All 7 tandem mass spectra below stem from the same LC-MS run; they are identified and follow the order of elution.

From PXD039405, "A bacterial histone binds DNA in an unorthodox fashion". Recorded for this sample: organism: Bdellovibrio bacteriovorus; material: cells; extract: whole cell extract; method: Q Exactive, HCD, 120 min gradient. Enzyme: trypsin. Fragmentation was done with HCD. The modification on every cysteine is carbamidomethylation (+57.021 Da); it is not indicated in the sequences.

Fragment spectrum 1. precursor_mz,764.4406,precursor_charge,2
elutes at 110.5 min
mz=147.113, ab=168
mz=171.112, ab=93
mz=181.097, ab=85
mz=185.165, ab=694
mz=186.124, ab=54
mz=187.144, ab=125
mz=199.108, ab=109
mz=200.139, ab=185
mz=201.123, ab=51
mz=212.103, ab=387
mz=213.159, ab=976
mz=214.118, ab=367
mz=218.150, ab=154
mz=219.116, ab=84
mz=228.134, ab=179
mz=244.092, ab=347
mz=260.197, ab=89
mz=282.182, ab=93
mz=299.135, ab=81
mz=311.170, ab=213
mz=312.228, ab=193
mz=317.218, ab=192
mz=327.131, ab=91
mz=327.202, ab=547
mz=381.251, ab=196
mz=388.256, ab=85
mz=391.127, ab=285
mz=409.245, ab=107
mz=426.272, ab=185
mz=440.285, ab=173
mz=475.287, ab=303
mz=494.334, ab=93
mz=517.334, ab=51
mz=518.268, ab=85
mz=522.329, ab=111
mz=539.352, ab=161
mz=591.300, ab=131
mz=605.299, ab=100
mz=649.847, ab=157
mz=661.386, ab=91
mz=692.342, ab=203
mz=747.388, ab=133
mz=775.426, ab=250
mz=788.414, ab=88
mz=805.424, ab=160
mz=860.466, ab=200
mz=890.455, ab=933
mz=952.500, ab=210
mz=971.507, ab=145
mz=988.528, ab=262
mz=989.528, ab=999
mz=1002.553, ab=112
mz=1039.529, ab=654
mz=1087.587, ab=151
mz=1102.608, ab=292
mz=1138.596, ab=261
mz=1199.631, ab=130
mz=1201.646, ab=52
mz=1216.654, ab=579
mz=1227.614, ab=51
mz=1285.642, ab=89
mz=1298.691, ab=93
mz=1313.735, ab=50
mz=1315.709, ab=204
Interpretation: VLVNLVDNSVSAVAK [fairly confident, 85%]; alternatively VIVNLVDNSVSAVAK [doubtful, 10%]
I/L variants: identical fragment masses.
Ion assignments (best match): 147.113 y1, 171.112 int AV, 185.165 a2, 186.124 int VN-CO, 200.139 y2-H2O, 201.123 y2-NH3, 213.159 b2, 214.118 int VN, 218.150 y2, 228.134 int NL, 312.228 b3, 317.218 y3, 327.202 int LVN, 388.256 y4, 409.245 b4-NH3, 426.272 b4, 440.285 int LVNL, 475.287 y5, 522.329 b5-NH3, 539.352 b5, 649.847 y13-NH3++, 661.386 y7, 775.426 y8, 890.455 y9, 971.507 y10-H2O, 989.528 y10, 1102.608 y11, 1199.631 y12-NH3, 1216.654 y12, 1298.691 y13-NH3, 1315.709 y13
Likely interfering peptide: DQM[Oxidation]VSFLTSDEIK [z=2] - 244.092 b2, 260.197 y2, 391.127 b3, 591.300 y5, 692.342 y6, 805.424 y7, 952.500 y8, 1039.529 y9, 1138.596 y10

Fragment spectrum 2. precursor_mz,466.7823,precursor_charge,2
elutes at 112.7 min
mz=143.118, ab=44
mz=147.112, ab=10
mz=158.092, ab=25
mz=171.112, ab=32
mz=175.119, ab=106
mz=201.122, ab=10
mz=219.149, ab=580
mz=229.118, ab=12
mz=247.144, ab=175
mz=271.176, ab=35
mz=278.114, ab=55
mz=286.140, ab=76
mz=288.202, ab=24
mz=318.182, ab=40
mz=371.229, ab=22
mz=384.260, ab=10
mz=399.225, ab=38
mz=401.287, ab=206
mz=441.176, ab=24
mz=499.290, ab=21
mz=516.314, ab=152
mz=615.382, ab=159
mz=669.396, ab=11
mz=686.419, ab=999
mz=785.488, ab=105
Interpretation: FVAVDLLR [confident, 99%]
Ion assignments: 143.118 int VA-CO, 158.092 y1-NH3, 171.112 int VA, 175.119 y1, 201.122 int DL-CO, 219.149 a2, 229.118 int DL, 247.144 b2, 271.176 y2-NH3, 286.140 int AVD, 288.202 y2, 318.182 b3, 384.260 y3-NH3, 399.225 int AVDL, 401.287 y3, 499.290 y4-NH3, 516.314 y4, 615.382 y5, 669.396 y6-NH3, 686.419 y6, 785.488 y7

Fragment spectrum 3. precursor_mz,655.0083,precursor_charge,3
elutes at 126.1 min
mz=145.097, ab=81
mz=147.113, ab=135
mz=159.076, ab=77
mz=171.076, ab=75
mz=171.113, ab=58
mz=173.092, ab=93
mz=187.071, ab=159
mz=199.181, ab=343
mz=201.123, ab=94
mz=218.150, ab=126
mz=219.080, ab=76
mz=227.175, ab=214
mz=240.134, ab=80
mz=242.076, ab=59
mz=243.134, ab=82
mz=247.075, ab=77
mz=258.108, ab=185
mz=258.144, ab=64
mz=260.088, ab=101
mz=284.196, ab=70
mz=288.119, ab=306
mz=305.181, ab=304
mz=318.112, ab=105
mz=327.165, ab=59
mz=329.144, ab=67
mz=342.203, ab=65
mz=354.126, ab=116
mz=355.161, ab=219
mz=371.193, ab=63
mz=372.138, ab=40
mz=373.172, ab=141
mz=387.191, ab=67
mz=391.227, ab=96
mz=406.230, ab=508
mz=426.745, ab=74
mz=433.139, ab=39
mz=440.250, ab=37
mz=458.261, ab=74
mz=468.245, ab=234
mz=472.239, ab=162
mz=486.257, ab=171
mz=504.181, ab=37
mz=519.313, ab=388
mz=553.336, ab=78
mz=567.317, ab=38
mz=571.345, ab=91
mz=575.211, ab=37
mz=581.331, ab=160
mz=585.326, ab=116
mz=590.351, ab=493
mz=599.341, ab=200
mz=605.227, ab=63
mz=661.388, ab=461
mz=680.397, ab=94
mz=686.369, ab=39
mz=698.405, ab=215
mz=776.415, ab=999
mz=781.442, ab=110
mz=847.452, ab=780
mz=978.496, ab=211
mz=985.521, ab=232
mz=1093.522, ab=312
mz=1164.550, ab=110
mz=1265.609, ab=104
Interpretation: ILDGSIVTADMADAAITSAK [confident, 99%]
Ion assignments: 145.097 int TA-CO, 147.113 y1, 159.076 int SA, 173.092 int TA, 187.071 int AD, 199.181 a2, 201.123 y2-NH3, 218.150 y2, 219.080 int DM-CO, 227.175 b2, 240.134 int GSI-H2O, 242.076 int DGS-H2O, 247.075 int DM, 258.108 int ADA, 258.144 int GSI, 260.088 int DGS, 288.119 int TAD, 305.181 y3, 318.112 int ADM, 329.144 int ADAA, 342.203 b3, 371.193 int DAAI, 373.172 int LDGS, 387.191 int VTAD, 406.230 y4, 433.139 int DMAD, 458.261 a5, 468.245 b5-H2O, 486.257 b5, 519.313 y5, 571.345 a6, 581.331 b6-H2O, 590.351 y6, 599.341 b6, 661.388 y7, 680.397 b7-H2O, 698.405 b7, 776.415 y8, 781.442 b8-H2O, 847.452 y9, 978.496 y10, 985.521 b10, 1093.522 y11, 1164.550 y12, 1265.609 y13

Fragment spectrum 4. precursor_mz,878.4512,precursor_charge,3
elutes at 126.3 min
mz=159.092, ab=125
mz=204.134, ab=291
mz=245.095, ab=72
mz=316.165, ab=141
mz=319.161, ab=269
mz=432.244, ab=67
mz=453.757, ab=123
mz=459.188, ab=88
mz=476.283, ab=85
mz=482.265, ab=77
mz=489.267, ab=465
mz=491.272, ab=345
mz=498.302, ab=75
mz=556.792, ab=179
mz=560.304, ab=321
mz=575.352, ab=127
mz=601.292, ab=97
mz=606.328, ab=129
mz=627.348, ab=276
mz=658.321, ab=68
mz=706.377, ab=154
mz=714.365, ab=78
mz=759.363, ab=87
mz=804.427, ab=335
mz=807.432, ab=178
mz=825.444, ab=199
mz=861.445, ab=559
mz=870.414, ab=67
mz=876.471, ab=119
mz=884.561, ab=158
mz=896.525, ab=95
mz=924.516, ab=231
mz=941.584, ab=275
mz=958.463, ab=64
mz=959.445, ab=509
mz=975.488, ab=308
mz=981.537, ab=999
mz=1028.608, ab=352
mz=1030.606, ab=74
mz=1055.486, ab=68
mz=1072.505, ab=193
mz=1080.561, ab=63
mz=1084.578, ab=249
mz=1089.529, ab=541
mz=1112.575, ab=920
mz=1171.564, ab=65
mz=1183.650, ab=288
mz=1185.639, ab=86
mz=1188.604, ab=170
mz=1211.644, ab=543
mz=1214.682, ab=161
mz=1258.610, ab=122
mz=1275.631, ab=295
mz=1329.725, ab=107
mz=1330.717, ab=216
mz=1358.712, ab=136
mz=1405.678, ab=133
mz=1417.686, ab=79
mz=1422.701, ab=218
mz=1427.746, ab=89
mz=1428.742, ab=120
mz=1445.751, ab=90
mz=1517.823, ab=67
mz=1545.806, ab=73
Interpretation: IRVEEPTVGMVFSVNNGPFAGLDGK [confident, 99%]
Ion assignments: 204.134 y2, 316.165 int PFA, 319.161 y3, 432.244 y4, 453.757 b8-H2O++, 482.265 b9-H2O++, 489.267 y5, 491.272 b9++, 498.302 b4, 556.792 b10++, 560.304 y6, 606.328 b11++, 627.348 b5, 714.365 b13-H2O++, 804.427 y8, 807.432 b7-H2O, 825.444 b7, 861.445 y9, 896.525 a8, 924.516 b8, 958.463 y10-NH3, 975.488 y10, 981.537 b9, 1072.505 y11-NH3, 1084.578 a10, 1089.529 y11, 1112.575 b10, 1171.564 y12-NH3, 1183.650 a11, 1188.604 y12, 1211.644 b11, 1258.610 y13-NH3, 1275.631 y13, 1330.717 a12, 1358.712 b12, 1405.678 y14-NH3, 1422.701 y14, 1427.746 b13-H2O, 1428.742 b13-H2O isotope, 1445.751 b13

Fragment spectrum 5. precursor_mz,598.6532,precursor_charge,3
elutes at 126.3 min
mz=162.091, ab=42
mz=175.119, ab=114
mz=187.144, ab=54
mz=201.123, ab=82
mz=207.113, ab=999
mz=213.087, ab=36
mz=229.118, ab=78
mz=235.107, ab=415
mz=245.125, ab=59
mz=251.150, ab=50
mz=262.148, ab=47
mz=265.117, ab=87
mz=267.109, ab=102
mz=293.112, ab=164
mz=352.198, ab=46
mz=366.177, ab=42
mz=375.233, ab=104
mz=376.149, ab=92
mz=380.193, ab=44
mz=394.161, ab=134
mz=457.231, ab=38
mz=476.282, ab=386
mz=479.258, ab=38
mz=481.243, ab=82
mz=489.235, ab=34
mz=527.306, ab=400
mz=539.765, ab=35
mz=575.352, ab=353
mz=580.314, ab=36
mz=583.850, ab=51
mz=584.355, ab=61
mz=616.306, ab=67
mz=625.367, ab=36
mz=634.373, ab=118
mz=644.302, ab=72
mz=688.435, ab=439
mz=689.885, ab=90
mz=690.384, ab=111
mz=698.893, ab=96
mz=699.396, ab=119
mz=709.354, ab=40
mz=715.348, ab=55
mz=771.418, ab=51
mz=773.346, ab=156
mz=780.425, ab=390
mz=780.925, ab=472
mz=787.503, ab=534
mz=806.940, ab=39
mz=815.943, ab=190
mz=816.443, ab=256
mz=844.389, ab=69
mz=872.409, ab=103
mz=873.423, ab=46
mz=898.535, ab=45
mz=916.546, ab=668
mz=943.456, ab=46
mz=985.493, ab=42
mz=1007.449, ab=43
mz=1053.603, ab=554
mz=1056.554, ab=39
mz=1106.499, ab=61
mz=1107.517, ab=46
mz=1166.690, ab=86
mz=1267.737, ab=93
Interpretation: YAYETLHEVLVTLSR [confident, 99%]
Ion assignments: 175.119 y1, 201.123 int VT, 207.113 a2, 229.118 int EV, 235.107 b2, 245.125 y2-NH3, 251.150 int LH, 262.148 y2, 265.117 int YE-CO, 267.109 int HE, 293.112 int YE, 352.198 int TLH, 366.177 int HEV, 375.233 y3, 376.149 int YET-H2O, 380.193 int LHE, 394.161 int YET, 476.282 y4, 479.258 int LHEV, 481.243 int ETLH, 527.306 y9++, 575.352 y5, 583.850 y10++, 584.355 y10++ isotope, 625.367 y11-H2O++, 634.373 y11++, 688.435 y6, 689.885 y12-H2O++, 690.384 y12-NH3++, 698.893 y12++, 699.396 y12++ isotope, 771.418 y13-H2O++, 780.425 y13++, 780.925 y13++ isotope, 787.503 y7, 806.940 y14-H2O++, 815.943 y14++, 816.443 y14++ isotope, 898.535 y8-H2O, 916.546 y8, 1007.449 b8, 1053.603 y9, 1166.690 y10, 1267.737 y11

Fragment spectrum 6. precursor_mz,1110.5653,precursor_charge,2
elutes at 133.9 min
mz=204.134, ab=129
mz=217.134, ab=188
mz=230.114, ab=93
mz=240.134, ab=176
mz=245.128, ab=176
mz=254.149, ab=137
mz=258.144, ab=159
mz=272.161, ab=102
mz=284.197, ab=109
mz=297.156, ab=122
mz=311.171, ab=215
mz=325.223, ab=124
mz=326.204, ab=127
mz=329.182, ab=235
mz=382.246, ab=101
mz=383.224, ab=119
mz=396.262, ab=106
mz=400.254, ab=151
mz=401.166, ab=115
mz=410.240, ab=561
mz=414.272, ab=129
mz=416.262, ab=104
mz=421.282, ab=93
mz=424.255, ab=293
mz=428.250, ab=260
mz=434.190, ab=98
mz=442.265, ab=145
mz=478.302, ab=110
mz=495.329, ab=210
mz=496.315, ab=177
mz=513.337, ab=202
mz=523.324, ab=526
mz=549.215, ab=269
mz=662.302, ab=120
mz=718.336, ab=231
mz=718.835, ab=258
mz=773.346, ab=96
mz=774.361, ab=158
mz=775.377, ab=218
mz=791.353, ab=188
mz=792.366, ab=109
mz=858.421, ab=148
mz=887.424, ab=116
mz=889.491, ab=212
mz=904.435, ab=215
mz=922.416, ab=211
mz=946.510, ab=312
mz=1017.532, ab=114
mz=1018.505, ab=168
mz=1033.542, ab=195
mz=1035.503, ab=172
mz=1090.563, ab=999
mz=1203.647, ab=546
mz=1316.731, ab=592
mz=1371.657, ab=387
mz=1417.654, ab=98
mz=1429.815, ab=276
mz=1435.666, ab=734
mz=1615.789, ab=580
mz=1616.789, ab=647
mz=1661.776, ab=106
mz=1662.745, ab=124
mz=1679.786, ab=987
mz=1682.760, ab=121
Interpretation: VGTIGLPFPSTDIM[Oxidation]LIDDDGK [fairly confident, 90%]
Ion assignments: 204.134 y2, 240.134 b3-H2O, 254.149 int GTI-H2O, 258.144 b3, 272.161 int GTI, 284.197 int IGL, 329.182 int GTIG, 400.254 a5, 401.166 int PSTD, 410.240 b5-H2O, 428.250 b5, 434.190 y4, 523.324 b6-H2O, 549.215 y5, 662.302 y6, 718.336 y13++, 718.835 y13++ isotope, 775.377 y7, 858.421 y8-CH4SO, 922.416 y8, 1035.503 y9, 1371.657 y13-CH4SO, 1417.654 y13-H2O, 1435.666 y13, 1615.789 y15-CH4SO, 1616.789 y15-CH4SO isotope, 1661.776 y15-H2O, 1662.745 y15-NH3, 1679.786 y15

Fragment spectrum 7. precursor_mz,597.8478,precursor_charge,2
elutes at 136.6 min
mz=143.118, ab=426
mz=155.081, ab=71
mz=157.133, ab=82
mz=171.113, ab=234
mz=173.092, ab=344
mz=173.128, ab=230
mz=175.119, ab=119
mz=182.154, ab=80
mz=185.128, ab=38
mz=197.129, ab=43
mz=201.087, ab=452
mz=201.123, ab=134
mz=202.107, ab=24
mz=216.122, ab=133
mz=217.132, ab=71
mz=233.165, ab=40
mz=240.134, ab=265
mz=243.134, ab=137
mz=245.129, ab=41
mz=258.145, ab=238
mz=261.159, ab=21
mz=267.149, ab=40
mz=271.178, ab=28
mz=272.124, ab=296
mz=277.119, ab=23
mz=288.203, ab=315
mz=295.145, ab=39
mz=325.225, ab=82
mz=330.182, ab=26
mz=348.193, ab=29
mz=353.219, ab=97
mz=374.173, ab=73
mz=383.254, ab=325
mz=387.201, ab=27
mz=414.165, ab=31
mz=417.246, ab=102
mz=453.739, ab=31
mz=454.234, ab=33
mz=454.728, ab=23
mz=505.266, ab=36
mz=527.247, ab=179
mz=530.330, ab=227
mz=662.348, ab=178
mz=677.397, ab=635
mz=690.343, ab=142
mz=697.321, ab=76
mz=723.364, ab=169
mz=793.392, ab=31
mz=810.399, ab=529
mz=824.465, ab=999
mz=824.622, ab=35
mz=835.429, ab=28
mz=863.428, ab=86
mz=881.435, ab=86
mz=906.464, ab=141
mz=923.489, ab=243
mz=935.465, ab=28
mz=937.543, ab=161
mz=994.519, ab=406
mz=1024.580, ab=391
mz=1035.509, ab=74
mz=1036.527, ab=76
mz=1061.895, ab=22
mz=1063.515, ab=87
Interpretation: GLSLFFLELR [confident, 99%]
Ion assignments: 143.118 a2, 171.113 b2, 173.128 int LS-CO, 175.119 y1, 201.123 int LS, 233.165 int LF-CO, 240.134 b3-H2O, 243.134 int LE, 258.145 b3, 261.159 int LF, 267.149 int FF-CO, 271.178 y2-NH3, 288.203 y2, 295.145 int FF, 330.182 int SLF-H2O, 348.193 int SLF, 353.219 b4-H2O, 417.246 y3, 530.330 y4, 677.397 y5, 824.465 y6, 937.543 y7, 1024.580 y8